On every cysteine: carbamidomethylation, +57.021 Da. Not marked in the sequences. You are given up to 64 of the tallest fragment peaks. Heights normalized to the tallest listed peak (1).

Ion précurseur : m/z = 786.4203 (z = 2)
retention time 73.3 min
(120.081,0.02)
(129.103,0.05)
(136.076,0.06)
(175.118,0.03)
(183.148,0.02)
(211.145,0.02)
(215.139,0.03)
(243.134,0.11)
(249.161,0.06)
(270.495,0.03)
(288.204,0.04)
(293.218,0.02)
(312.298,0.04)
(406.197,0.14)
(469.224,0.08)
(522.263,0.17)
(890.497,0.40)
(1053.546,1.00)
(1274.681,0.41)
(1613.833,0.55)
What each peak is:
y9 1053.55
y8 890.50
b3 406.20
b2 243.13
imm Y 136.08
y1-H2O 129.10
a2 215.14
internal-PL-CO 183.15
internal-PL 211.15
Leading candidate: LEYLYPLYVDGVK [strong]
Calculated monoisotopic mass: 1570.8283 Da | Explained intensity: 56% | Cleavages seen: 4 of 12 | Observed mass: 1570.826 Da | Stretches of unproven order: L1-E2, P6-K13

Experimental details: The sample originates from Chlamydomonas reinhardtii. Recorded for this sample: material: cells, membrane-enriched pellet; treatment: UV-B; time: 16 h; medium: High Salt Medium. Digest: trypsin. MS/MS acquired on Q Exactive HF.